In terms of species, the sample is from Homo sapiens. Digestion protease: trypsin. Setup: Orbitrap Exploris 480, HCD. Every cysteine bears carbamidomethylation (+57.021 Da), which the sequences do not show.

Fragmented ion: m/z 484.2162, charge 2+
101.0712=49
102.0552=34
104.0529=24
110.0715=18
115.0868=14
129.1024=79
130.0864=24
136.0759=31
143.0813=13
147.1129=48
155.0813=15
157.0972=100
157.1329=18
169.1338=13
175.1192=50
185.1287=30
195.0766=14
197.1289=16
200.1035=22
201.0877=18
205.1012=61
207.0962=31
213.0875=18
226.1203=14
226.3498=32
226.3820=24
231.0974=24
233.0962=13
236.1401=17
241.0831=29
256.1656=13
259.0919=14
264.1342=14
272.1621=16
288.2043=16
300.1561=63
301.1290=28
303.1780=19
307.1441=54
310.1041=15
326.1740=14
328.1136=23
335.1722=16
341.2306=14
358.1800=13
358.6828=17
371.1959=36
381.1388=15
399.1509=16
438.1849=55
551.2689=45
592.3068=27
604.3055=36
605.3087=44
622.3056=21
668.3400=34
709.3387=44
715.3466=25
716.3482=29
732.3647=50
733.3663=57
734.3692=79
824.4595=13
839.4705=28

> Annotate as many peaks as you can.
a1 at 102.0552; imm(M) at 104.0529; y1-H2O at 129.1024; y1-NH3 at 130.0864; y1 at 147.1129; a2 at 231.0974; b2-H2O at 241.0831; b2 at 259.0919; internal SAL at 272.1621; y2 at 307.1441; b3-H2O at 328.1136; b4-H2O at 399.1509; y3 at 438.1849; y4 at 551.2689; y5 at 622.3056; y6 at 709.3387

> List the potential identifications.
EESALMCK (prob. 99%)